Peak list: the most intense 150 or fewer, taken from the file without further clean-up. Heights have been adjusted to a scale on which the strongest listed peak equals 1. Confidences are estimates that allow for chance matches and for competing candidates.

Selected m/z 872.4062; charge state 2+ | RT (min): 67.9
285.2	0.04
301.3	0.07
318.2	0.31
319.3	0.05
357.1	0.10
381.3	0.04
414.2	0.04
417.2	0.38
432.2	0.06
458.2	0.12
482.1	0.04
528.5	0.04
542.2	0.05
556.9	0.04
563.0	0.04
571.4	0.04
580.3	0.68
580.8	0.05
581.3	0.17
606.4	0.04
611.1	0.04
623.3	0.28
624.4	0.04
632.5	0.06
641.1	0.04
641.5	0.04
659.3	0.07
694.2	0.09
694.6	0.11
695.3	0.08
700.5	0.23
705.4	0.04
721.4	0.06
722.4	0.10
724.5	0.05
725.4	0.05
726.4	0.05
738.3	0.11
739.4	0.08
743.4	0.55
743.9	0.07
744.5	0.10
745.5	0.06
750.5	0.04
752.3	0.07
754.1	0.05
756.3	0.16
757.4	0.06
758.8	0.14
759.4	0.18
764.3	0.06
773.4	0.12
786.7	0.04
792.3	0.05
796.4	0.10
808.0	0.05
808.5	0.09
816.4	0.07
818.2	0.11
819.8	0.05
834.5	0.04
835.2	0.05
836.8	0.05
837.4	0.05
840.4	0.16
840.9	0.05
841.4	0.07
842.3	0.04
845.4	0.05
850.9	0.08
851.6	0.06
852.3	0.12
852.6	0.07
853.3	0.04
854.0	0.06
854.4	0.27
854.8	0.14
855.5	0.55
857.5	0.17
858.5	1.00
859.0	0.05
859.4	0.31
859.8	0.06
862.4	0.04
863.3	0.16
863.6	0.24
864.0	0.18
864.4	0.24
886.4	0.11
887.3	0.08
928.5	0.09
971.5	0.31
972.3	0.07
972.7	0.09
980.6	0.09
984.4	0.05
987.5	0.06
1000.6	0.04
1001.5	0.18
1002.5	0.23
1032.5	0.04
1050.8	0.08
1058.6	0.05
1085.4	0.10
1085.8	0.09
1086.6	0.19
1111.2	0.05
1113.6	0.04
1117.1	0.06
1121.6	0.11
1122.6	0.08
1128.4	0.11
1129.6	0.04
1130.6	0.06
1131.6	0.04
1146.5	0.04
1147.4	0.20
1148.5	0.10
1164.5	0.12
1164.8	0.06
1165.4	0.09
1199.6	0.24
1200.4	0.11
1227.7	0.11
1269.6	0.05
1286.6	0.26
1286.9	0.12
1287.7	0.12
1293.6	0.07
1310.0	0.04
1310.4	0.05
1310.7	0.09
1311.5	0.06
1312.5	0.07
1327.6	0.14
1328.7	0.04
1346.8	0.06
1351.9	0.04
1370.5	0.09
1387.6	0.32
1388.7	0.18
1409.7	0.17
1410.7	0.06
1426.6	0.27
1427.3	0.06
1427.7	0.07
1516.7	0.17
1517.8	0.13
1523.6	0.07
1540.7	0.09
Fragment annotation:
318.2,y3 +NGK
417.2,y4 +V
580.3,y5 +Y
743.4,y6 +Y
858.5,y7 +D
971.5,y8 +I
1085.4,y9 +N
1199.6,y10 +N
1286.6,y11 +S
1387.6,y12 +T
694.6,y12++
1516.7,y13 +E
758.8,y13++
357.1,b3 +INE
458.2,b4 +T
659.3,b6 +SN
773.4,b7 +N
886.4,b8 +I
1001.5,b9 +D
1164.5,b10 +Y
1327.6,b11 +Y
1426.6,b12 +V
1540.7,b13 +N
725.4,y6-H2O
840.4,y7-H2O
1269.6,y11-NH3
756.3,b7-NH3
984.4,b9-NH3
1146.5,b10-H2O
1147.4,b10-NH3
1409.7,b12-NH3
1523.6,b13-NH3
863.6,p-H2O++
757.4,b7-NH3 13C
887.3,b8 13C
972.3,y8 13C
1148.5,b10-NH3 13C
1200.4,y10 13C
1328.7,b11 13C
1388.7,y12 13C
1410.7,b12-NH3 13C
1517.8,y13 13C
Leading candidate: INETSNNIDYYVNGK, probability 99%
Modified residues: none
Formula: C75H114N20O28
Calculated monoisotopic mass: 1742.8111 Da
Precursor mass error: -7.6 ppm
Matched intensity: 46%
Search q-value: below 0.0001
Protein: Heterokaryon incompatibility domain-containing protein (AB1Y20_020064, A0AB34JSL2)
Protein's organism: Prymnesium parvum
Observed mass: 1742.798 Da
Residues the ladder does not order: I1-N2, G14-K15

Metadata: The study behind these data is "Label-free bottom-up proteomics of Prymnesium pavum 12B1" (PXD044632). The sample was sourced from Prymnesium parvum. Recorded for this sample: strain: 12B1; material: lyophilized cell pellet; extract: tryptic peptides (urea/SDS lysate). Digestion was done with trypsin. Instrument and fragmentation method: Orbitrap Fusion, CID. Fragment masses are of low resolution, good to about 0.5 m/z.